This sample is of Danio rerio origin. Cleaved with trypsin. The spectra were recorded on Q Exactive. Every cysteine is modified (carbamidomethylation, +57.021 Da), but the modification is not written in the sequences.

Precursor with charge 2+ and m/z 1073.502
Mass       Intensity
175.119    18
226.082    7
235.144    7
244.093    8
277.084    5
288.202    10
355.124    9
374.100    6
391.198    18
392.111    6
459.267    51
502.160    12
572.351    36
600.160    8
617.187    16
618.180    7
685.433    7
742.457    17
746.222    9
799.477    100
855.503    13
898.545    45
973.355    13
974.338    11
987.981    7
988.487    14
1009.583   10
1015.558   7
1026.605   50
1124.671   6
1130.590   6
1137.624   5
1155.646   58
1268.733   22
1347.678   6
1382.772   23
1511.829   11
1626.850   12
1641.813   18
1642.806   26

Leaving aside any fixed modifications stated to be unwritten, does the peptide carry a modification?
Yes, this peptide has oxidation on M4.

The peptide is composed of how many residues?
19 residues in total.

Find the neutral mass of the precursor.
A neutral mass of 2144.989 Da follows from (m/z − 1.00728) × 2.

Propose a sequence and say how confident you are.
ENEM[+15.9949]DENLEQVGGIIGNLR
Estimated confidence: 0.90

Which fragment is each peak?
y1 175.119
b2-H2O 226.082
b2 244.093
EM[+15.9949] internal 277.084
y2 288.202
b3-H2O 355.124
EM[+15.9949]D-H2O internal 374.100
EM[+15.9949]D internal 392.111
y4 459.267
b4-H2O 502.160
y5 572.351
b5-H2O 617.187
y6 685.433
y7 742.457
y8 799.477
y9 898.545
b8-H2O 973.355
b8-NH3 974.338
y10-NH3 1009.583
y10 1026.605
y11 1155.646
y12 1268.733
y13 1382.772
y14 1511.829
y15 1626.850

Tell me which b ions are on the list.
b2.

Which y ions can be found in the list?
y1, y2, y4, y5, y6, y7, y8, y9, y10, y11, y12, y13, y14 and y15.

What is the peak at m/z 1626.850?
The ion observed at m/z 1626.850 is y15. It represents the last 15 residues (DENLEQVGGIIGNLR), charge 1+.

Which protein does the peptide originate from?
Synaptosomal-associated protein 25-A (snap25a, Q5TZ66), residues 141 to 159.